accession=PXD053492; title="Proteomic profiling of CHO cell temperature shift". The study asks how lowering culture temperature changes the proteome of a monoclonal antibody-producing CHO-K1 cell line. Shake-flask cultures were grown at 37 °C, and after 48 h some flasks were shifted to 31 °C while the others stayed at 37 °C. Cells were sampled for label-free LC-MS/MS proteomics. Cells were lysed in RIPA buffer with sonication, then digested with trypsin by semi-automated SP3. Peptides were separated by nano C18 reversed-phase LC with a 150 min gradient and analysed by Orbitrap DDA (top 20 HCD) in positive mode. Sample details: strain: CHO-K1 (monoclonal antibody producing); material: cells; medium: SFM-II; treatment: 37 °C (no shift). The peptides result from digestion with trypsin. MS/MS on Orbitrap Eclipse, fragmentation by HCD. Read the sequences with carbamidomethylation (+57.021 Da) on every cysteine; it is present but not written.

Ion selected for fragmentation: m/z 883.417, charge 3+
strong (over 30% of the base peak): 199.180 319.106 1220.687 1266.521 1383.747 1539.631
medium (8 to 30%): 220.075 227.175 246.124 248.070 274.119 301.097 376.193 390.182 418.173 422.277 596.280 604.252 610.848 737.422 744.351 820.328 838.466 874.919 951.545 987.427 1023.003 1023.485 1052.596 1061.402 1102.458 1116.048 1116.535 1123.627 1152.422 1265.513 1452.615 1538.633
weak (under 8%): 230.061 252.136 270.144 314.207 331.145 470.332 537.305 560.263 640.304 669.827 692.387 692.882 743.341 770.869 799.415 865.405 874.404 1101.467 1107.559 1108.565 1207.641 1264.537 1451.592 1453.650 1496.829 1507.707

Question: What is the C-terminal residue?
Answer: It is lysine (K).

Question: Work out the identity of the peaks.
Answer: 422.277 y3, 537.305 y4, 737.422 y6, 838.466 y7, 951.545 y8, 1052.596 y9, 1123.627 y10, 1220.687 y11, 610.848 y11^2, 1383.747 y12, 692.387 y12^2, 1496.829 y13, 1023.003 y18^2, 1116.048 y19^2, 248.070 b2, 319.106 b3, 418.173 b4, 604.252 b5, 820.328 b7, 1152.422 b10, 1265.513 b11, 230.061 b2-18, 301.097 b3-18, 220.075 a2, 390.182 a4, 246.124 internal WS-28, 252.136 internal PAT-18, 270.144 internal PAT, 274.119 internal WS, 331.145 internal GCI, 692.882 y12^2+i, 1266.521 b11+i

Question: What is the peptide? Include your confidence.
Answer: CSAVWSEDGCIYPATITSIDFKK
Estimated confidence: confident
Close rivals: none found
Another precursor seems to contribute: LISWYDNEFGYSNR [z=2] - 227.175 b2, 314.207 b3, 376.193 y3, 596.280 y5, 743.341 y6